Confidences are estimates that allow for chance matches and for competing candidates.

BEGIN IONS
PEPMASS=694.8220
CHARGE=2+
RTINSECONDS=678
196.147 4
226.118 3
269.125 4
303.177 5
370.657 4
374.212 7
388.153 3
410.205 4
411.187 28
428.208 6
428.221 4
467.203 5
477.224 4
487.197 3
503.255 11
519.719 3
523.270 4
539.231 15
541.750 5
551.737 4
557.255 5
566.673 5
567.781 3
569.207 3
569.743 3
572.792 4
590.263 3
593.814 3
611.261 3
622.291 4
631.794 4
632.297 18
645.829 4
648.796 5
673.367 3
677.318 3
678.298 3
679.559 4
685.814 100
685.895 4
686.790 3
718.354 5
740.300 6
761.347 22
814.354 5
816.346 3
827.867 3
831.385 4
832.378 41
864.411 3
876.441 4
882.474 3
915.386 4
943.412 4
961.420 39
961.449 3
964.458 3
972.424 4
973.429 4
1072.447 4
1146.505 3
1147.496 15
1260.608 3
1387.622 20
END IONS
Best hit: QLE(cam)EAEEEAQR
Conf.: 70%
Other possibilities: (cam)-QLEEAEEEAQR (prob. 15%)
Localization is not certain.
Peak labels under the best match: 303.177 y2, 374.212 y3, 410.205 b3-H2O, 411.187 b3-NH3, 428.208 b3, 503.255 y4, 557.255 b4, 611.261 b5-NH3, 632.297 y5, 685.814 parent-H2O++, 740.300 b6-NH3, 761.347 y6, 832.378 y7, 943.412 y8-H2O, 961.420 y8, 1147.496 y9

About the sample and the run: The specimen is from Mus musculus. Conditions of this sample: material: bone marrow myeloma cells; treatment: immunoprecipitation with anti-YBX1 antibody; extract: YBX1 immunoprecipitate, in-gel trypsin digest. The peptides come from proteins digested with trypsin. MS instrument: Q Exactive HF | fragmentation: CID.